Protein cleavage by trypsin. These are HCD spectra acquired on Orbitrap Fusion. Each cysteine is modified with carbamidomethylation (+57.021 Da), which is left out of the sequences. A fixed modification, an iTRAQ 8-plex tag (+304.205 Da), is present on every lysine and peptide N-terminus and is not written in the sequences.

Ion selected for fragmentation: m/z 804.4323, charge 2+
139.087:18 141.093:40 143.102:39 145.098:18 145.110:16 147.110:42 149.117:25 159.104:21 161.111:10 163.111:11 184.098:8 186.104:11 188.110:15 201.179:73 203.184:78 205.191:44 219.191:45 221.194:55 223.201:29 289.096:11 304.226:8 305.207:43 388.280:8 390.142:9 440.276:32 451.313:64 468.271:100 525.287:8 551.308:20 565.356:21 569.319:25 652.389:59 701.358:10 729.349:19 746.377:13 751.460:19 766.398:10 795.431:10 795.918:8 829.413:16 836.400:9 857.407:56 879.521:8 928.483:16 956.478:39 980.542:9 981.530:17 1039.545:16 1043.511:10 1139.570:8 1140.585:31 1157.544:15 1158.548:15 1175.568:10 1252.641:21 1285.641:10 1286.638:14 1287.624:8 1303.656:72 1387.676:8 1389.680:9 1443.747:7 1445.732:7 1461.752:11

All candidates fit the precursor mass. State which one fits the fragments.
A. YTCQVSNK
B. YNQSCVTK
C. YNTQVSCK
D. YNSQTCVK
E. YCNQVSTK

Selected: A, YTCQVSNK.

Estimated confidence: 99%
Interpreted peaks:
451.313 → y1
565.356 → y2
652.389 → y3
751.460 → y4
879.521 → y5
1039.545 → y6
1140.585 → y7
468.271 → b1
569.319 → b2
729.349 → b3
857.407 → b4
956.478 → b5
1043.511 → b6
1157.544 → b7
551.308 → b2-H2O
440.276 → a1
701.358 → a3
829.413 → a4
928.483 → a5
795.431 → prec-H2O++
795.918 → prec-NH3++
390.142 → internal TCQ
1158.548 → b7 M+1